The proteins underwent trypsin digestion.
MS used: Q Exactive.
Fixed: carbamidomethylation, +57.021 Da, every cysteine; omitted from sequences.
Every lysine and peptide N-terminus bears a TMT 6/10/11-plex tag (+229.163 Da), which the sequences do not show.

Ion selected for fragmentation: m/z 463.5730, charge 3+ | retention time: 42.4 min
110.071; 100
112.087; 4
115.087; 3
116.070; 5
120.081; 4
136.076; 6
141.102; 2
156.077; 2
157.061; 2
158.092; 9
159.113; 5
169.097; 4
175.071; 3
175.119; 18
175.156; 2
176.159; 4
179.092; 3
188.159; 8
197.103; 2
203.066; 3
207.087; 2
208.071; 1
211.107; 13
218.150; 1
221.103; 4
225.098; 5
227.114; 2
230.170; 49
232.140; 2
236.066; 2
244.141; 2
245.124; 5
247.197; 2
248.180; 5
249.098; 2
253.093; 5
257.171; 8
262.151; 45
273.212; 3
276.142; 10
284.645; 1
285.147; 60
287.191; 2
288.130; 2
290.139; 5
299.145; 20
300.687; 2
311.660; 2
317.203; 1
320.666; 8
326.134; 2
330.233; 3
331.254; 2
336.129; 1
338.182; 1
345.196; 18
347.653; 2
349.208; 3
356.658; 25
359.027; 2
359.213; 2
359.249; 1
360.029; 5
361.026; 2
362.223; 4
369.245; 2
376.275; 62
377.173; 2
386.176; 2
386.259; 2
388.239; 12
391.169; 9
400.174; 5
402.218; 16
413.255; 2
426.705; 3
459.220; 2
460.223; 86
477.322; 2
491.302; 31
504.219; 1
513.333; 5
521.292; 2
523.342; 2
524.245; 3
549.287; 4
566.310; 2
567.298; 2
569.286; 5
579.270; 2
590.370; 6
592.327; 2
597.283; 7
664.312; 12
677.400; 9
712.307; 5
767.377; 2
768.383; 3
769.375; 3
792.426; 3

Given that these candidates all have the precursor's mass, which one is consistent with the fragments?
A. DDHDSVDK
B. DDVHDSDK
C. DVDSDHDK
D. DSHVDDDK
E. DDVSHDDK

DDHDSVDK, choice A. Matches among the b and y ions: 12 for A, 4 for B, 3 for C, 5 for D and 4 for E.

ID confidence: 99%
Fragment assignments: 376.275 is y1; 491.302 is y2; 590.370 is y3; 677.400 is y4; 792.426 is y5; 345.196 is b1; 460.223 is b2; 597.283 is b3; 299.145 is b3^2; 712.307 is b4; 356.658 is b4^2; 400.174 is b5^2; 359.249 is y1-NH3; 579.270 is b3-H2O; 290.139 is b3-H2O^2; 347.653 is b4-H2O^2; 391.169 is b5-H2O^2; 317.203 is a1; 569.286 is a3; 175.071 is int. DS-CO; 203.066 is int. DS; 225.098 is int. DH-CO; 253.093 is int. DH; 110.071 is immonium H; 230.170 is intact tag